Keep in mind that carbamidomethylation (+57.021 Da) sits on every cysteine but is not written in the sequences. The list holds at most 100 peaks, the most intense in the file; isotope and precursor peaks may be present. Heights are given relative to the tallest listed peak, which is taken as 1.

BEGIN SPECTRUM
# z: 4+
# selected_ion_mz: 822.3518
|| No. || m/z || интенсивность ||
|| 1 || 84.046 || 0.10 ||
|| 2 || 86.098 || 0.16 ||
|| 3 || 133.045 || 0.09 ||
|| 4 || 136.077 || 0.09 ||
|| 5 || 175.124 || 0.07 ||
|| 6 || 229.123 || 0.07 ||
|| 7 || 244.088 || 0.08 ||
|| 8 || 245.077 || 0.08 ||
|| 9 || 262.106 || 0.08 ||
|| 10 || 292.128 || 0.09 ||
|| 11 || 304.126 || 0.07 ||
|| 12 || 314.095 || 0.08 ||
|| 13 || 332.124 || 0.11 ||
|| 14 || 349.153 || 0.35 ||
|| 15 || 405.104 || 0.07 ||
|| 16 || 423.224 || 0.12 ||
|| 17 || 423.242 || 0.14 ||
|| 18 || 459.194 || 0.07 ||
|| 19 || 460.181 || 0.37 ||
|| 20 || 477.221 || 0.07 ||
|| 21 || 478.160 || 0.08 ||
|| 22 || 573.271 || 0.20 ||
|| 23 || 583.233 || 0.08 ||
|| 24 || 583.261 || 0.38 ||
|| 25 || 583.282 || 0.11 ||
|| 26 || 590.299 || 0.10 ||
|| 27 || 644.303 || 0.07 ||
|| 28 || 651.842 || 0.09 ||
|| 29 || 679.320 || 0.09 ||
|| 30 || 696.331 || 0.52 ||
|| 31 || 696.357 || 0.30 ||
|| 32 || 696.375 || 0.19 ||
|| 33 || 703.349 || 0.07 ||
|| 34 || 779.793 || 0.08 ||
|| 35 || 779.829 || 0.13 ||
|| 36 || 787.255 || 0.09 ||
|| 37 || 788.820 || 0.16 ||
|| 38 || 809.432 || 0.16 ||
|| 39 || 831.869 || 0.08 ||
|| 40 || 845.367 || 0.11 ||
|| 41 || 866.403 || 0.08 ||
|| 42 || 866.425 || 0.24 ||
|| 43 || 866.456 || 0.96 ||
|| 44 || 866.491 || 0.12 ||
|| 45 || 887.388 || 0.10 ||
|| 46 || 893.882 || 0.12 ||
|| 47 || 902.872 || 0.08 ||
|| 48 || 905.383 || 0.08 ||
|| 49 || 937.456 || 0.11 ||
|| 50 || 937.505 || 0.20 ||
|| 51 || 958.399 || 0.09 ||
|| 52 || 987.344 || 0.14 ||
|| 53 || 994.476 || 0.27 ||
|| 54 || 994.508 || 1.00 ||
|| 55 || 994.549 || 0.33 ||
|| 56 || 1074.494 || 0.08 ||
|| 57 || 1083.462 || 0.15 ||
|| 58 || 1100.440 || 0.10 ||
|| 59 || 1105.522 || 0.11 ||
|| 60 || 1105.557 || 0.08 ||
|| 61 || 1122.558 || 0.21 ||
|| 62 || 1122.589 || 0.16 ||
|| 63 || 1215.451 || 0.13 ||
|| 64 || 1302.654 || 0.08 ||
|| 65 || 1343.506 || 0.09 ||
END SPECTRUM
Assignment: QGYQLAEDGHTCTDIDECAQGAGILCTFR
Probability correct: 99%
Mods: only the fixed ones
Calculated monoisotopic mass: 3285.4125 Da
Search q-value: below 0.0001
Protein: Fibulin-2 (FBLN2, P98095)
Residues: 969-997
Observed mass: 3285.378 Da
Annotated peaks:
L/I immonium	86.098
Y immonium	136.077
int. ED	245.077
int. YQ	292.128
b(3)-NH3	332.124
b(3)	349.153
y(3)	423.242
b(4)-H2O	459.194
b(4)-NH3	460.181
int. TCTD	478.160
b(5)-NH3	573.271
y(4)	583.261
b(5)	590.299
b(6)-NH3	644.303
y(5)-NH3	679.320
y(5)	696.357
b(14)-H2O(2+)	779.829
b(14)(2+)	788.820
y(6)	809.432
b(15)(2+)	845.367
y(7)	866.456
b(8)-H2O	887.388
b(16)-H2O(2+)	893.882
b(16)(2+)	902.872
b(8)	905.383
y(8)	937.505
b(17)-H2O(2+)	958.399
y(9)	994.508
y(10)-NH3	1105.557
y(10)	1122.558
b(12)-NH3	1343.506

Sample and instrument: organism=Homo sapiens. Digestion: trypsin. For these measurements the instrument was TripleTOF 5600.